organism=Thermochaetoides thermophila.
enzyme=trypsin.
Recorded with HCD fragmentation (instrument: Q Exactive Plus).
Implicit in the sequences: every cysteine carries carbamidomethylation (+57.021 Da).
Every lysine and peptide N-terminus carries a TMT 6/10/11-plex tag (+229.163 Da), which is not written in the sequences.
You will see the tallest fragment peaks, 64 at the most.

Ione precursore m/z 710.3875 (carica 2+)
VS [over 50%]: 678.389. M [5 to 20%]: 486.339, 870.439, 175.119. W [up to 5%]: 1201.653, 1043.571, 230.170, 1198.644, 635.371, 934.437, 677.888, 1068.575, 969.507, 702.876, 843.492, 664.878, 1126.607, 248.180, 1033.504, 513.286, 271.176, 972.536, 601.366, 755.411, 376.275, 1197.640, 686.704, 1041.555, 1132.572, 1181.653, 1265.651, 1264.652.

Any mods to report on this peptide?
Yes; oxidation on M1.

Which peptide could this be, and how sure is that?
M(+15.99)AEIEDVVLR (high)

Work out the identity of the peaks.
ion	m/z
y(1)	175.119
intact tag	230.170
y(2)-17	271.176
y(4)	486.339
y(9)-18(2+)	513.286
y(5)	601.366
p-64(2+)	678.389
b(5)-64	755.411
y(7)	843.492
b(6)-64	870.439
b(6)	934.437
b(7)-64	969.507
y(8)	972.536
b(7)	1033.504
y(9)	1043.571
b(8)-64	1068.575
b(8)	1132.572
b(9)-64	1181.653

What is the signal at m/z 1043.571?
m/z 1043.571, ion y(9), the last 9 residues (AEIEDVVLR), charge 1+.